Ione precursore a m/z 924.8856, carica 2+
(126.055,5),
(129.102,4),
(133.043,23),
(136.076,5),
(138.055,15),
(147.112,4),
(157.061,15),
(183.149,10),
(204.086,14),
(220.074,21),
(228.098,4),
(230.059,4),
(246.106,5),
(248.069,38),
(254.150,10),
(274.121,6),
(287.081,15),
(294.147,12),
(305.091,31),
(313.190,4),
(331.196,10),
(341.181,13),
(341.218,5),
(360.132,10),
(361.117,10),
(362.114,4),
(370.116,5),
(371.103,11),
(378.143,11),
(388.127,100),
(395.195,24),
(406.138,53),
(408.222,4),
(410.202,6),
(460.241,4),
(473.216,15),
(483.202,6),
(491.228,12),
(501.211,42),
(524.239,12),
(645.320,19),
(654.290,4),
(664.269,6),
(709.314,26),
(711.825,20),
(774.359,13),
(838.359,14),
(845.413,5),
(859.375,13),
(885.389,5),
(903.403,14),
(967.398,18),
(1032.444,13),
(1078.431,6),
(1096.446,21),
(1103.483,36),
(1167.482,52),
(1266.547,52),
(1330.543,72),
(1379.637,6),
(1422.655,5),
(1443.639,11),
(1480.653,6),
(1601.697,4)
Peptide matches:
  C[+57.0215]SGTIYAEEEGQETM[+15.9949]K - secure
Mods: carbamidomethylation on C1 and oxidation on M15
Matched intensity: 77%
Cleavages seen: 13 of 15
Source protein: CMRF35-like molecule 9 (CD300LG, Q6UXG3)
Residues: 61-76
Organism: Homo sapiens
Stretches of unproven order: C1-S2, G11-Q12
Peaks accounted for: 388.127 is b4-H2O | 1330.543 is y11 | 406.138 is b4 | 1167.482 is y10 | 1266.547 is y11-CH4SO | 501.211 is b5-H2O | 248.069 is b2 | 1103.483 is y10-CH4SO | 305.091 is b3 | 709.314 is y6 | 395.195 is y3 | 133.043 is a1 | 220.074 is a2 | 1096.446 is y9 | 645.320 is y6-CH4SO | 967.398 is y8 | 287.081 is b3-H2O | 903.403 is y8-CH4SO | 838.359 is y7 | 1032.444 is y9-CH4SO | 774.359 is y7-CH4SO | 524.239 is y4 | 294.147 is y2 | 378.143 is a4 | 1443.639 is y12 | 331.196 is y3-CH4SO | 1379.637 is y12-CH4SO | 664.269 is b6-H2O | 1078.431 is y9-H2O | 136.076 is immonium Y | 246.106 is int SGT | 228.098 is int SGT-H2O | 460.241 is y4-CH4SO | 147.112 is y1 | 129.102 is y1-H2O | 1601.697 is y14 | 230.059 is b2-H2O

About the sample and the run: Origin (species): Homo sapiens. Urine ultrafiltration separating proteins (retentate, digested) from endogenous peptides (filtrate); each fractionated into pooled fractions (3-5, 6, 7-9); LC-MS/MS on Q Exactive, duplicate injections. The sample: material: urine; clinical group: healthy; extract: protein fraction (ultrafiltration retentate, digested); fraction: fraction 3-5; method: LC-MS/MS, Q Exactive. Fragmentation was done with HCD.